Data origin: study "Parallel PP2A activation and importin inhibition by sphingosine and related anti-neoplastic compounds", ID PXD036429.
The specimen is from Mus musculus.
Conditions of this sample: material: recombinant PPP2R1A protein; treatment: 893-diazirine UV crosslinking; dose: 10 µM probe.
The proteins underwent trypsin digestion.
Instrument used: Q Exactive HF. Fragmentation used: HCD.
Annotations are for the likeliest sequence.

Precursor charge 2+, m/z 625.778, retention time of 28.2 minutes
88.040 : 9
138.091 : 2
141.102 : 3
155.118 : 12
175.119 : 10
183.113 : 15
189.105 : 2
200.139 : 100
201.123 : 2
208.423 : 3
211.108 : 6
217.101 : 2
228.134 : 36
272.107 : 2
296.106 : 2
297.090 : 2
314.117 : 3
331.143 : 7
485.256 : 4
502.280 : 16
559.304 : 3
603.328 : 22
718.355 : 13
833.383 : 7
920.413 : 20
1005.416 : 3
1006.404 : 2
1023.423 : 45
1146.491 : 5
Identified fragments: 88.040 immonium D, 175.119 y1, 189.105 LC-28 internal, 200.139 a2, 211.108 b2-17, 217.101 LC internal, 228.134 b2, 314.117 b3-17, 331.143 b3, 485.256 y4-17, 502.280 y4, 603.328 y5, 718.355 y6, 833.383 y7, 920.413 y8, 1005.416 y9-18, 1006.404 y9-17, 1023.423 y9
Sequence: NLCSDDTPMVR 0.99
PTMs: none | Matched intensity: 86% | Bond coverage: 7 of 10 | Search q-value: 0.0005 | Species: Mus musculus